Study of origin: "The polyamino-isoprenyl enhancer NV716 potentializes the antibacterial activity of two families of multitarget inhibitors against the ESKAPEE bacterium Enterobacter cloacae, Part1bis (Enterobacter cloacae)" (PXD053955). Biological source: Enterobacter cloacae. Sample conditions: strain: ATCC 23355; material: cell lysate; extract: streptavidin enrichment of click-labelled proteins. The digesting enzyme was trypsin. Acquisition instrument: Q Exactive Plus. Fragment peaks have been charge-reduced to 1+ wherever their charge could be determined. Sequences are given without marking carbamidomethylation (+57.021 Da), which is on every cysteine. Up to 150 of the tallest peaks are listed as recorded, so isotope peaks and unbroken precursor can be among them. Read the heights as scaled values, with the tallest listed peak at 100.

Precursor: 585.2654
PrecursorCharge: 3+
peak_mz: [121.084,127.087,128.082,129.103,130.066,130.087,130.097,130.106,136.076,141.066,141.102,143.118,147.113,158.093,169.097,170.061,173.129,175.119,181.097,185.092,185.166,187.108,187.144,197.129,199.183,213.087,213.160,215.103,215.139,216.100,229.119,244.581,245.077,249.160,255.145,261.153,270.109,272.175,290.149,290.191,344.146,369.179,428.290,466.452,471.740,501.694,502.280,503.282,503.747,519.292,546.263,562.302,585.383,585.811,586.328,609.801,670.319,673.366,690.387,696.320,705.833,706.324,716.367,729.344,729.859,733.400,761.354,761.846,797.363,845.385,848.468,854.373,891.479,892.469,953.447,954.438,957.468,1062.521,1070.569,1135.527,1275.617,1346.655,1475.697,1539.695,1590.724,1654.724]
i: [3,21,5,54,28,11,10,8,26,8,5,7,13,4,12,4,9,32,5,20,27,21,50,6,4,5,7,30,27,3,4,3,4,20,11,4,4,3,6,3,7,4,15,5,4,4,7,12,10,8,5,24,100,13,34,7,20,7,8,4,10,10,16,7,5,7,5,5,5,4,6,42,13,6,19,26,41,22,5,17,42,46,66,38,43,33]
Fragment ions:
mz,ion
158.093,y1-NH3
175.119,y1
187.108,a2
215.103,b2
344.146,b3
503.747,y8++
670.319,y11++
705.833,y12++
761.354,y13-H2O++
761.846,y13-NH3++
1135.527,y9
1275.617,y11-CH4SO
1346.655,y12-CH4SO
1475.697,y13-CH4SO
1539.695,y13
1590.724,y14-CH4SO
1654.724,y14
Proposed sequence: VDEAGFEAAM(+15.99)EEQRR (very high, 99%)
Mods: oxidation on M10; Theoretical neutral mass: 1752.7737 Da; Precursor error: +0.4 ppm; Cleavages seen: 7 of 14; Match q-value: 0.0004; Protein: Alanine--tRNA ligase (alaS, A0A7H8UDQ4); Protein positions: 420-434; Protein's organism: Enterobacter cloacae; Neutral mass: 1752.774 Da